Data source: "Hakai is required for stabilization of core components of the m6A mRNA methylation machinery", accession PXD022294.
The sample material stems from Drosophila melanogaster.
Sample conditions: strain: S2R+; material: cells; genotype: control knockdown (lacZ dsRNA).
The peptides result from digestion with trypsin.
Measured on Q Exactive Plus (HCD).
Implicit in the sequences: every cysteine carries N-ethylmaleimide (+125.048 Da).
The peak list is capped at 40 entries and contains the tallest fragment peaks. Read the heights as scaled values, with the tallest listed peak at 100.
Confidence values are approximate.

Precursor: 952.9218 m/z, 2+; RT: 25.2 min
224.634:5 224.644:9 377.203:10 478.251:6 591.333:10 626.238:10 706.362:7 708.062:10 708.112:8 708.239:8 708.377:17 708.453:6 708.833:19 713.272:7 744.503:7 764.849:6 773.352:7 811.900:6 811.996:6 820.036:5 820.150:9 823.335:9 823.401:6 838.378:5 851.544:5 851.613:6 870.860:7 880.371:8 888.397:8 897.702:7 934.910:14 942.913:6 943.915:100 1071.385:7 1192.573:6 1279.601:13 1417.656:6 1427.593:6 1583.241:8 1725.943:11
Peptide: ETEEHSENDKDLTTEK (very strong)
Modified residues: none
Calculated mass: 1903.8283 Da
Mass error: +0.4 ppm
From protein: A-kinase anchor protein 200 (Akap200, Q9VLL3)
Location: 64-79
Species: Drosophila melanogaster
Interpreted peaks:
377.20 y3
478.25 y4
591.33 y5
626.24 b5
706.36 y6
708.83 y12 2+
713.27 b6
764.85 y13-NH3 2+
773.35 y13 2+
870.86 b15-H2O 2+
888.40 y15 2+
943.92 precursor-H2O 2+
1071.39 b9
1192.57 y10
1279.60 y11
1427.59 b12